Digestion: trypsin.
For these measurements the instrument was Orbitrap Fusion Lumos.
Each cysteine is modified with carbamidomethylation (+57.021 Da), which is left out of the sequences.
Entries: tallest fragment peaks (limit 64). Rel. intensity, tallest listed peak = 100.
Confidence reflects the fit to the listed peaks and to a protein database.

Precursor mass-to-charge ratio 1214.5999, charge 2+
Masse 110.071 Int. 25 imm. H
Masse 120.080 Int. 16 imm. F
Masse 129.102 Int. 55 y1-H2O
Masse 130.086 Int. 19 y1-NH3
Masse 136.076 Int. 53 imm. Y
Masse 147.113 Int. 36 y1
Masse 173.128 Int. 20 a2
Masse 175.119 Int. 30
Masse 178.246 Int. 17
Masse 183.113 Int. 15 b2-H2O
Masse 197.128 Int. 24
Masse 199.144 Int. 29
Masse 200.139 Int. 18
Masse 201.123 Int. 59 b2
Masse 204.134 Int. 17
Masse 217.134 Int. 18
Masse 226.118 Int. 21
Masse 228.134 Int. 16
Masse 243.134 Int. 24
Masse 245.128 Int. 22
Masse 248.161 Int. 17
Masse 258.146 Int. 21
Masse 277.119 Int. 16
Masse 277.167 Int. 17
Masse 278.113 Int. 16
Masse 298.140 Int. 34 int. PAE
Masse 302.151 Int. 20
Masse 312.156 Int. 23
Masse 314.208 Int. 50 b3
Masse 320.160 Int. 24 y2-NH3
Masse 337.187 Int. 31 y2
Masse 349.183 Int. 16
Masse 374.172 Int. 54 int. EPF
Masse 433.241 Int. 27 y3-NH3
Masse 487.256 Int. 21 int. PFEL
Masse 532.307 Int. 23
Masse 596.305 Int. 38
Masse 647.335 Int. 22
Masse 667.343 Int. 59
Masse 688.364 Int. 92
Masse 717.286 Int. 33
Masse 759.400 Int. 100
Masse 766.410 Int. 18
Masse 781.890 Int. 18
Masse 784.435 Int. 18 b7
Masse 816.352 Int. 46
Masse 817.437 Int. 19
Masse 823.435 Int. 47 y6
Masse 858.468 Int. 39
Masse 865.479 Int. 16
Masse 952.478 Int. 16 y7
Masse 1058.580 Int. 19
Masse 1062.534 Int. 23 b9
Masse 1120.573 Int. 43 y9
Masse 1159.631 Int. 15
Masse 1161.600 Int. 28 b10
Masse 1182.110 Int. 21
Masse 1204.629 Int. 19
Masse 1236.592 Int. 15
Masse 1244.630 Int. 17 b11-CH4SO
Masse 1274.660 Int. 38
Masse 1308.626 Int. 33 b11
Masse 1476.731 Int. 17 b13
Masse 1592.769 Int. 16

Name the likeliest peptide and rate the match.
TVLIYGHYDVM(ox)PAEPFELW(kyn)K - 0.90

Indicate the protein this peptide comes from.
Peptidase M20 (CTI16_11100, A0A0T7APY7), residues 79 to 98; the same sequence is also encoded elsewhere (other genes: 6).

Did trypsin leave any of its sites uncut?
None.

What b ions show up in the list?
b2, b3, b7, b9, b10, b11 and b13.